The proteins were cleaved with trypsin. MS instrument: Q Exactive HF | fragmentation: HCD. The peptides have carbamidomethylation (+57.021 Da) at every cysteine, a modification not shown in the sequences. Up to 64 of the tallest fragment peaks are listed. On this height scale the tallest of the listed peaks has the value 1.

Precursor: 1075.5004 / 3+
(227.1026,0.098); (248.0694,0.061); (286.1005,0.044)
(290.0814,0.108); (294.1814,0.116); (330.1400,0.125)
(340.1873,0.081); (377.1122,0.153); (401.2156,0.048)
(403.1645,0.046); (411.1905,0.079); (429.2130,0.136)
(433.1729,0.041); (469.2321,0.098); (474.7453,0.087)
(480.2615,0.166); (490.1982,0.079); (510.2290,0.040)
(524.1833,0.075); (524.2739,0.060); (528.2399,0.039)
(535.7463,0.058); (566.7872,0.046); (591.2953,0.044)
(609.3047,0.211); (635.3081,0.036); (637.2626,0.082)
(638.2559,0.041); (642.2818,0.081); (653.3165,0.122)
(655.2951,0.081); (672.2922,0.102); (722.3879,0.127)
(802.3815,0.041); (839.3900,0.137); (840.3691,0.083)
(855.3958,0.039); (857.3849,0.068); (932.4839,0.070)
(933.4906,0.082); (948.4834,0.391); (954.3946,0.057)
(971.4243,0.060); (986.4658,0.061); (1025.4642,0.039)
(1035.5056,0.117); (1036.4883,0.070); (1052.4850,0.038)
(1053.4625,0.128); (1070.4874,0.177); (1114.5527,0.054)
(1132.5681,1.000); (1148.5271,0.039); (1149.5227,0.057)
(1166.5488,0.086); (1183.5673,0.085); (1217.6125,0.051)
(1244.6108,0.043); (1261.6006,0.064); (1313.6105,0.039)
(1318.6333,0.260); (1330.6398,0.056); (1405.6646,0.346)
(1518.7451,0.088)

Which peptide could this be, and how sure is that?
SQNVNEGQNVLFSCEISGEPSPEIEWFK
Posterior probability: 99%

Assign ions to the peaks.
- 227.1026: internal EP
- 248.0694: internal SC
- 290.0814: internal CE
- 294.1814: y_2
- 330.1400: b_3
- 340.1873: internal PEI
- 377.1122: internal SCE
- 401.2156: a_4
- 403.1645: internal CEI
- 411.1905: internal EPSP
- 429.2130: b_4
- 469.2321: internal PEIE
- 474.7453: y_7 2+
- 480.2615: y_3
- 490.1982: internal SCEI
- 524.1833: internal FSCE
- 524.2739: internal PSPEI
- 566.7872: y_9 2+
- 591.2953: y_4-H2O
- 609.3047: y_4
- 653.3165: internal PSPEIE
- 672.2922: b_6
- 722.3879: y_5
- 802.3815: internal PEIEWF
- 948.4834: y_7
- 954.3946: b_9-NH3
- 971.4243: b_9
- 1052.4850: b_10-H2O
- 1053.4625: b_10-NH3
- 1070.4874: b_10
- 1114.5527: y_9-H2O
- 1132.5681: y_9
- 1166.5488: b_11-NH3
- 1183.5673: b_11
- 1261.6006: y_10
- 1313.6105: b_12-NH3
- 1318.6333: y_11
- 1330.6398: b_12
- 1405.6646: y_12
- 1518.7451: y_13

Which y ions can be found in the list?
y2, y3, y4, y5, y7, y9, y10, y11, y12 and y13.

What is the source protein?
Titin (A0A480SN35), residues 27932 to 27959 (not unique: other genes encoding it, 19).

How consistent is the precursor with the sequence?
Since the calculated m/z is 1075.4995, the error works out to +0.8 ppm.

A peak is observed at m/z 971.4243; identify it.
The ion at m/z 971.4243 is b_9, corresponding to the first 9 residues (SQNVNEGQN), charge 1+.